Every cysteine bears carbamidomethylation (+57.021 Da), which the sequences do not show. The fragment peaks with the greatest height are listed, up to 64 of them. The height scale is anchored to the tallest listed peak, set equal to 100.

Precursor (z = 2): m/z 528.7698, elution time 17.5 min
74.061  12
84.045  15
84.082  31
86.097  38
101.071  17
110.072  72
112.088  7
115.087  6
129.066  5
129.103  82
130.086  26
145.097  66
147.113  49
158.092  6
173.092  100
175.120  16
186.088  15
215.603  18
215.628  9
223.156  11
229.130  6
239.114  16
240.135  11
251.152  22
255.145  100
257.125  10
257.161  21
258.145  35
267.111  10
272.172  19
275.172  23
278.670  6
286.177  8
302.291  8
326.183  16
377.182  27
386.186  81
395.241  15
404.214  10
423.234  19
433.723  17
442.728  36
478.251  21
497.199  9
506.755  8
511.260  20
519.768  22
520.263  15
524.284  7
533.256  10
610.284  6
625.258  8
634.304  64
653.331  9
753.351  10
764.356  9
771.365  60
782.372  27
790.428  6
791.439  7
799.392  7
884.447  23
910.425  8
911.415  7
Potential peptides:
- TALHTEEQK (confident, 99%)
Error: +0.3 ppm; Share of listed intensity explained: 77%; Cleavages seen: 8 of 8; From protein: Phosphoribulokinase (PRK, D8LBI0); Position in protein: 156-164; Species: Ectocarpus siliculosus; Observed mass: 1055.525 Da
Explained peaks: a1 (74.061); immonium E-H2O (84.045); immonium K-NH3 (84.082); immonium L/I (86.097); immonium Q (101.071); immonium H (110.072); y1-H2O (129.103); y1-NH3 (130.086); a2 (145.097); y1 (147.113); b2 (173.092); int LH-CO (223.156); int HT (239.114); int LH (251.152); y2-H2O (257.161); y2-NH3 (258.145); y2 (275.172); b3 (286.177); y6-H2O 2+ (377.182); y6 2+ (386.186); a4 (395.241); y3 (404.214); b4 (423.234); y7-H2O 2+ (433.723); y7 2+ (442.728); y8 2+ (478.251); int HTEE (497.199); p-H2O 2+ (519.768); p-NH3 2+ (520.263); b5 (524.284); y4 (533.256); y5 (634.304); b6 (653.331); y6-H2O (753.351); b7-H2O (764.356); y6 (771.365); b7 (782.372); y7 (884.447); b8 (910.425)

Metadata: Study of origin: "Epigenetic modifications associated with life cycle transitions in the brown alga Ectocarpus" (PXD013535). The sample originates from Ectocarpus siliculosus. The sample: strain: Ec32; material: histones from isolated nuclei; extract: acid-extracted histones, SDS-PAGE gel band, protease digest. Peptides were produced with trypsin as the protease. These are HCD spectra acquired on Q Exactive HF-X.